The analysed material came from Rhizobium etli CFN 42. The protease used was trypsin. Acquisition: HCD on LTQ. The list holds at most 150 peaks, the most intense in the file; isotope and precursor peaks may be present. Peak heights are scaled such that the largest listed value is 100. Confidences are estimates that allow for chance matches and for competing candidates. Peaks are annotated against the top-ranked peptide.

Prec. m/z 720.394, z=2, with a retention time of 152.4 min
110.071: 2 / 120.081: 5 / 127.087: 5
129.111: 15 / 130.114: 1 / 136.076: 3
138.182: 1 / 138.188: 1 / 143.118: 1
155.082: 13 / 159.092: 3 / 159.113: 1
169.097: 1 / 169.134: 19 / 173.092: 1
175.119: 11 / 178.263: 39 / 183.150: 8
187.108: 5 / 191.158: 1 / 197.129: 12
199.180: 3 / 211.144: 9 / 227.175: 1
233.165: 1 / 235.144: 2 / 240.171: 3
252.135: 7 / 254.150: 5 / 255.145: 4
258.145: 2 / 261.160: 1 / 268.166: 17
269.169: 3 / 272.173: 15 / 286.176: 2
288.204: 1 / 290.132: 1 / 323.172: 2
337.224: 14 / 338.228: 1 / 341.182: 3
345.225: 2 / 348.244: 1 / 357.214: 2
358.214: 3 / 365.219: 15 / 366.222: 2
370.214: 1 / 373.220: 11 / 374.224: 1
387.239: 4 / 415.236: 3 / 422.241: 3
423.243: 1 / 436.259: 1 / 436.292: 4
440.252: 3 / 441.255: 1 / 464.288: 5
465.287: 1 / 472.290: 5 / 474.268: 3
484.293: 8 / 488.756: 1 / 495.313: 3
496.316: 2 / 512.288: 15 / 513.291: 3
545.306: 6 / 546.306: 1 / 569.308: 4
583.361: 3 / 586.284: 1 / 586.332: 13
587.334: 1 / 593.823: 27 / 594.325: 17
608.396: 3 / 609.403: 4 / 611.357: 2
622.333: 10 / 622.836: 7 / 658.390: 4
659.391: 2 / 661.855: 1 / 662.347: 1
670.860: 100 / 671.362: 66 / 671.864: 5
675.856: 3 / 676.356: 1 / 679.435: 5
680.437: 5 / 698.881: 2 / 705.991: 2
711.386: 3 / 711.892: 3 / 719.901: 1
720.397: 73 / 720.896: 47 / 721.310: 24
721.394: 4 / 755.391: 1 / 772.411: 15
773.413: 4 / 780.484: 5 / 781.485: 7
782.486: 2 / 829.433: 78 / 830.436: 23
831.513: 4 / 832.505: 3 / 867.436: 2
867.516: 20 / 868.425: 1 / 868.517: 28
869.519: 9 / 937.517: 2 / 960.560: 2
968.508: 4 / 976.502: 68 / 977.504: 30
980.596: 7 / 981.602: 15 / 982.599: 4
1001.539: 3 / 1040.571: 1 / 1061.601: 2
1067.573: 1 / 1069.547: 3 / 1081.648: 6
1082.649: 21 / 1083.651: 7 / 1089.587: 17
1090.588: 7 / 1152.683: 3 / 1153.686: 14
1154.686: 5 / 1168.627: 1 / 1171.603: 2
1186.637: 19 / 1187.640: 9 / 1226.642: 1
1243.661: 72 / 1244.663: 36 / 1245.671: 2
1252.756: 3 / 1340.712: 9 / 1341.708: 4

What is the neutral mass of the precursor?
The neutral mass is 1438.773 Da, from (m/z − 1.00728) × 2.

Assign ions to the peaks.
* 175.119 = y1+ +R
* 272.173 = y2+ +P
* 373.220 = y3+ +T
* 472.290 = y4+ +V
* 586.332 = y5+ +N
* 772.411 = y6+ +W
* 829.433 = y7+ +G
* 976.502 = y8+ +F
* 488.756 = y8++
* 1089.587 = y9+ +L
* 1186.637 = y10+ +P
* 593.823 = y10++
* 1243.661 = y11+ +G
* 622.333 = y11++
* 1340.712 = y12+ +P
* 670.860 = y12++
* 197.129 = b2+ +VP
* 254.150 = b3+ +G
* 464.288 = b5+ +PL
* 611.357 = b6+ +F
* 968.508 = b9+ +GWN
* 1067.573 = b10+ +V
* 1168.627 = b11+ +T
* 255.145 = y2-NH3+
* 569.308 = y5-NH3+
* 755.391 = y6-NH3+
* 1226.642 = y11-NH3+
* 661.855 = y12-H2O++
* 662.347 = y12-NH3++
* 169.134 = a2+
* 436.292 = a5+
* 583.361 = a6+
* 711.386 = prec-H2O++
* 720.397 = prec++
* 127.087 = int. PG-CO
* 155.082 = int. PG
* 183.150 = int. PL-CO
* 211.144 = int. PL
* 233.165 = int. LF-CO
* 252.135 = int. PGP
* 261.160 = int. LF
* 268.166 = int. GPL
* 358.214 = int. PLF
* 365.219 = int. PGPL
* 415.236 = int. GPLF
* 512.288 = int. PGPLF
* 120.081 = Imm-F
* 159.092 = Imm-W
* 269.169 = int. GPL isotope
* 366.222 = int. PGPL isotope
* 374.224 = y3+ isotope
* 465.287 = b5+ isotope
* 513.291 = int. PGPLF isotope
* 587.334 = y5+ isotope
* 594.325 = y10++ isotope
* 622.836 = y11++ isotope
* 671.362 = y12++ isotope
* 671.864 = y12++ 2nd isotope
* 711.892 = prec-H2O++ isotope
* 720.896 = prec++ isotope
* 721.394 = prec++ 2nd isotope
* 773.413 = y6+ isotope
* 830.436 = y7+ isotope
* 977.504 = y8+ isotope
* 1090.588 = y9+ isotope
* 1187.640 = y10+ isotope
* 1244.663 = y11+ isotope
* 1245.671 = y11+ 2nd isotope
* 1341.708 = y12+ isotope

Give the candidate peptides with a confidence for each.
VPGPLFGWNVTPR
Probability: 99%

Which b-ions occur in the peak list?
b2, b3, b5, b6, b9, b10 and b11.

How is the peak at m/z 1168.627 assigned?
m/z 1168.627 is due to b11+, that is, the first 11 residues (VPGPLFGWNVT), charge 1+.